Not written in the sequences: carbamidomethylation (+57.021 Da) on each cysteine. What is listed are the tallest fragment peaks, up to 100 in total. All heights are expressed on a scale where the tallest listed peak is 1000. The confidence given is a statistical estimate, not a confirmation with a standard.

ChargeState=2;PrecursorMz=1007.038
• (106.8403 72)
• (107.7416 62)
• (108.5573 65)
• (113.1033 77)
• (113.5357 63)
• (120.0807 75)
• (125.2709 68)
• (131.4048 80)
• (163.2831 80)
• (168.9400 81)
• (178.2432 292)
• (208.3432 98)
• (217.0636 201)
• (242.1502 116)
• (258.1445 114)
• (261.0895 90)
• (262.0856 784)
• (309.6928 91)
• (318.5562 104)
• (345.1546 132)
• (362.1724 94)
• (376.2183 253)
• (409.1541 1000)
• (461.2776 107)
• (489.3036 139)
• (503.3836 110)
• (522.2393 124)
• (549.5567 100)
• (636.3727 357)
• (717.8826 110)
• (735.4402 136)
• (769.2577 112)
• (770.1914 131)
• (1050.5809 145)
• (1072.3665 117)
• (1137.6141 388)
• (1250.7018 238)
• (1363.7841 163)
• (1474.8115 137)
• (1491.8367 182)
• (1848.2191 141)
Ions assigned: 376.2183 y3+ | 489.3036 y4+ | 636.3727 y5+ | 735.4402 y6+ | 1050.5809 y9+ | 1137.6141 y10+ | 1250.7018 y11+ | 1363.7841 y12+ | 1491.8367 y13+ | 262.0856 b2+ | 409.1541 b3+ | 522.2393 b4+ | 258.1445 y2-NH3+ | 1474.8115 y13-NH3+ | 345.1546 b3-CH4SO+ | 242.1502 int(IQ) | 362.1724 int(DVF) | 461.2776 int(VFLT) | 120.0807 immonium F
Match: M[Oxidation]NFIQLLSSIDVFLTQK
P(correct): 99%
Mods: oxidation on M1
Elemental formula: C92H149N21O27S
Intensity explained: 67%
Bond coverage: 11 of 16
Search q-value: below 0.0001
Neutral mass: 2012.061 Da
Stretches of unproven order: M1-N2, S9-D11, T15-K17

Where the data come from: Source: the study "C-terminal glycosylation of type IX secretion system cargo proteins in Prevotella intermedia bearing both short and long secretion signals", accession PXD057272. Origin (species): Prevotella intermedia ATCC 25611 = DSM 20706. Conditions of this sample: strain: ATCC 25611; medium: brain-heart infusion and tryptic soy broth with hemin, vitamin K and cysteine; time: 24 h growth. The digestion used trypsin. Instrument: Orbitrap Fusion Lumos.